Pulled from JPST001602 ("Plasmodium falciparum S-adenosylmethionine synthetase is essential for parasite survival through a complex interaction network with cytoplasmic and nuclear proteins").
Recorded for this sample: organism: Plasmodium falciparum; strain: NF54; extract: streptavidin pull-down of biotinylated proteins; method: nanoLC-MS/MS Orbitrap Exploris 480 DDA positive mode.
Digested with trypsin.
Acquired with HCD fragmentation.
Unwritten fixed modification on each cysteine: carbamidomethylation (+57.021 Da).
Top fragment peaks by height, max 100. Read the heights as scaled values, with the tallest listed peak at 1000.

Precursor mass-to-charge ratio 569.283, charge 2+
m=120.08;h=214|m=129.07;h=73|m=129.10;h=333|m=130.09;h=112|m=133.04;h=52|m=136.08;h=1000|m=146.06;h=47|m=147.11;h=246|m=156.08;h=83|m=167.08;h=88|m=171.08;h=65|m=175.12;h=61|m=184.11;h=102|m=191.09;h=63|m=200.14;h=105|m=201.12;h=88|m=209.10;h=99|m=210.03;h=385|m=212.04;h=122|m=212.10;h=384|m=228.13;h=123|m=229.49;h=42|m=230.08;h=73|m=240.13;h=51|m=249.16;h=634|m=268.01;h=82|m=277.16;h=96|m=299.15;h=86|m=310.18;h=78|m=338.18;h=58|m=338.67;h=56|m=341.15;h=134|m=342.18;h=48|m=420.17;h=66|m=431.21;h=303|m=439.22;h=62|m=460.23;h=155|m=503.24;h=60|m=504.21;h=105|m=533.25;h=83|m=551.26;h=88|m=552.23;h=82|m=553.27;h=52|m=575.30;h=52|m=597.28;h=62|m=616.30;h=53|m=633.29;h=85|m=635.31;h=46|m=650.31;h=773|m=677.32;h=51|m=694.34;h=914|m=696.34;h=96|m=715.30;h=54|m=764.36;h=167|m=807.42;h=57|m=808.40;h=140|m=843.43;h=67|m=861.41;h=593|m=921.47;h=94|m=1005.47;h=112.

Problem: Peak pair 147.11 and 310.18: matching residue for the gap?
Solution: Here the gap is 163.07, a match for tyrosine (Y) with its residue mass of 163.06.

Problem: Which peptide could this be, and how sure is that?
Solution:
1) LYPNPNEYK (99%)

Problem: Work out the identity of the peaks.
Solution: 136.08 (immonium Y) | 650.31 (y5) | 249.16 (a2) | 861.41 (y7) | 212.10 (internal-PN) | 129.10 (y1-H2O) | 431.21 (y7²⁺) | 147.11 (y1) | 764.36 (y6) | 341.15 (internal-PNE) | 130.09 (y1-NH3) | 184.11 (internal-PN-CO) | 277.16 (b2) | 633.29 (y5-NH3) | 310.18 (y2) | 439.22 (y3) | 553.27 (y4)

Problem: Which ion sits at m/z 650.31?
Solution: That peak, m/z 650.31, is y5: the last 5 residues (PNEYK), charge 1+.

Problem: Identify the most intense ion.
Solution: For m/z 136.08, the assignment is immonium Y: the immonium ion of tyrosine.